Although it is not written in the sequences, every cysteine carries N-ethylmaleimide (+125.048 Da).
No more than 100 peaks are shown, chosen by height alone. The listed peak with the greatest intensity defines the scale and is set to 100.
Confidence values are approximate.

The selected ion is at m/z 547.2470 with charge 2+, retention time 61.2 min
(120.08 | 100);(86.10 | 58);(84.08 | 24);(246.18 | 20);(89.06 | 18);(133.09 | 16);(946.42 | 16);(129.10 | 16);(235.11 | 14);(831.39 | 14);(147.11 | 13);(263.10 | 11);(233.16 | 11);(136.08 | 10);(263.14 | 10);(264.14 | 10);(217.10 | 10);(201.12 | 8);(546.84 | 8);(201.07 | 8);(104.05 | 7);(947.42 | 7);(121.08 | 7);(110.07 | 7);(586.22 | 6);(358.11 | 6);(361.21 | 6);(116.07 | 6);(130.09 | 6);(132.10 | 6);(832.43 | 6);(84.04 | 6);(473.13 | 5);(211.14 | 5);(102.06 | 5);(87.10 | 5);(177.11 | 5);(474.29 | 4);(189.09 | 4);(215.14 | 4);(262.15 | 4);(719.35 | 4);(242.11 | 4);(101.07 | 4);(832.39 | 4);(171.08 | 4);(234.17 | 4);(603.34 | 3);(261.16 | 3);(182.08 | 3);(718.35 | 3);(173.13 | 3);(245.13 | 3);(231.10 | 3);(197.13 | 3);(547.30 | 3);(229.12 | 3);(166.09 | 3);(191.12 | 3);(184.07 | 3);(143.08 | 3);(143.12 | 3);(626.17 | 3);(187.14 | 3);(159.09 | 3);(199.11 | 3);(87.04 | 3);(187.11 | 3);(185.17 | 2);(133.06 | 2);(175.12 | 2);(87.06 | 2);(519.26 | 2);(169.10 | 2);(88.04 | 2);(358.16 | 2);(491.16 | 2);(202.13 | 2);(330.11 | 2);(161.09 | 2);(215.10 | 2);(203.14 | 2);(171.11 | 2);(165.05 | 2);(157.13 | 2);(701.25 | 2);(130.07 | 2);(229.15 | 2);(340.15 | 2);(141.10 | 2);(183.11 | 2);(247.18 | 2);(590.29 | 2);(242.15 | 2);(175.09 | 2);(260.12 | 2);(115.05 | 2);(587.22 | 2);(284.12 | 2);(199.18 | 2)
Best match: FDCEIDVK
Confidence: almost certain, 99%
Mods: only the fixed ones; Formula: C48H72N10O17S; Calculated monoisotopic mass: 1092.4798 Da; Error: -0.3 ppm; Share of listed intensity explained: 59%; Bonds covered: 7 of 7; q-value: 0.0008; Protein: Adenosylhomocysteinase (ahcy-1, P27604); Taxon: Caenorhabditis elegans; Stretches of unproven order: none
Fragment matches:
  84.04 imm(E-H2O)
  84.08 imm(K-NH3)
  86.10 imm(L/I)
  87.10 imm(L/I) iso1
  88.04 imm(D)
  102.06 imm(E)
  120.08 imm(F)
  121.08 imm(F) iso1
  129.10 y1-H2O
  130.09 y1-NH3
  147.11 y1
  187.11 int(DV-CO)
  201.12 int(ID-CO)
  202.13 int(ID-CO) iso1
  215.10 int(DV)
  229.12 int(ID)
  229.15 y2-NH3
  235.11 a2
  246.18 y2
  247.18 y2 iso1
  263.10 b2
  330.11 int(CE-CO)
  340.15 int(EID-H2O)
  358.11 int(CE)
  358.16 int(EID)
  361.21 y3
  473.13 int(DCE)
  474.29 y4
  491.16 b3
  586.22 int(DCEI)
  587.22 int(DCEI) iso1
  603.34 y5
  831.39 y6
  832.39 y6 iso1
  946.42 y7
  947.42 y7 iso1

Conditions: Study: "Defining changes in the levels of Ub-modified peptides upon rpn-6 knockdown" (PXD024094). Source organism: Caenorhabditis elegans. Conditions of this sample: material: whole worms; genotype: wild type; time: day 5 of adulthood; extract: diGly (K-ε-GG) peptide enrichment; treatment: vector RNAi (control). Protein digestion was performed with trypsin. Tandem mass spectra were obtained on Q Exactive HF by means of HCD fragmentation.